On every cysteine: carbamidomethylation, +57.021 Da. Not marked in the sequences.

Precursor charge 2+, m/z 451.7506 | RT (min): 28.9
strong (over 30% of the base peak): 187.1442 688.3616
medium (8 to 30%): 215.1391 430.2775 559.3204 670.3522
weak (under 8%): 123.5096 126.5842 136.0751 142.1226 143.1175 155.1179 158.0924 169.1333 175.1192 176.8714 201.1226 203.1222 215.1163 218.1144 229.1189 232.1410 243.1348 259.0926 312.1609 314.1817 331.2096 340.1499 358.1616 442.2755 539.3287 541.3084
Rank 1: TIEEVVGR
Probability: 99%
Mods: none | Molecular formula: C38H67N11O14 | Mass error: -0.3 ppm | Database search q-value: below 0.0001
Fragment assignments: a2 at 187.1442; y6 at 688.3616; y5 at 559.3204; b2 at 215.1391; y4 at 430.2775; y6-H2O at 670.3522; y2 at 232.1410; y3 at 331.2096; y1 at 175.1192; y3-NH3 at 314.1817; int EE at 259.0926; int EEV at 358.1616; y1-NH3 at 158.0924; y2-NH3 at 215.1163; y5-H2O at 541.3084; int EEV-H2O at 340.1499; int IE at 243.1348; int EV at 229.1189; int EV-CO at 201.1226

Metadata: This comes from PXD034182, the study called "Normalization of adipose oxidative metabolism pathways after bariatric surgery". The specimen is from Homo sapiens. Recorded for this sample: material: subcutaneous abdominal adipose tissue; clinical group: morbid obesity; time: baseline (at surgery). Protease for the digest: trypsin. Fragmentation by HCD; spectra measured on Q Exactive HF.